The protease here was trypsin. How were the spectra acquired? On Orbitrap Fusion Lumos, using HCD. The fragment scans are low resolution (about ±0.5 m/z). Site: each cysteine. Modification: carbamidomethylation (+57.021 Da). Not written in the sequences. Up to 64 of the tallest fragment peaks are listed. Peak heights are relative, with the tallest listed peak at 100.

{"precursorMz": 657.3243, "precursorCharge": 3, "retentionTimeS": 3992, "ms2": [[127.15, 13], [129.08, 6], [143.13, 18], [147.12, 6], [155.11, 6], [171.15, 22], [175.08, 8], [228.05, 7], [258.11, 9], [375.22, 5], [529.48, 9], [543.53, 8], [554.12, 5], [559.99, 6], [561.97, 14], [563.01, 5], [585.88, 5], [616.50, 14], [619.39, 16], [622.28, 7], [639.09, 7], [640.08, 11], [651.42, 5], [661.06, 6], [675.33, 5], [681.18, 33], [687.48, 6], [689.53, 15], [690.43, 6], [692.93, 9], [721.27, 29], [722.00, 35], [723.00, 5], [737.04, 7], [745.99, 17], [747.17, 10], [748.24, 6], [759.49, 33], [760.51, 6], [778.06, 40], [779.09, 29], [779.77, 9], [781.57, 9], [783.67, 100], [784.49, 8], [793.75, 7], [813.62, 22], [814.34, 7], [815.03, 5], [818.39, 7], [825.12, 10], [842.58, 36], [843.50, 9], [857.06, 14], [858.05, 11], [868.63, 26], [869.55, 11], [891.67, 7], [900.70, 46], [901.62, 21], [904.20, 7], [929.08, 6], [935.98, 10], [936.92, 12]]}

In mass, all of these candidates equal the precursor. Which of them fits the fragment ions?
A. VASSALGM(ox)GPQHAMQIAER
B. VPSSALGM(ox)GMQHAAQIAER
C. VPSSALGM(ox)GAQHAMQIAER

Best fit: A
Count the b and y ions that match: 17 for A, 7 for B and 8 for C.

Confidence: 98%
Matched peaks: 175.08 (y1); 375.22 (y3); 616.50 (y5); 818.39 (y7); 619.39 (y11^2); 692.93 (y12^2); 721.27 (y13^2); 778.06 (y14^2); 813.62 (y15^2); 857.06 (y16^2); 900.70 (y17^2); 935.98 (y18^2); 171.15 (b2); 258.11 (b3); 529.48 (b6); 825.12 (b17-H2O^2); 143.13 (a2)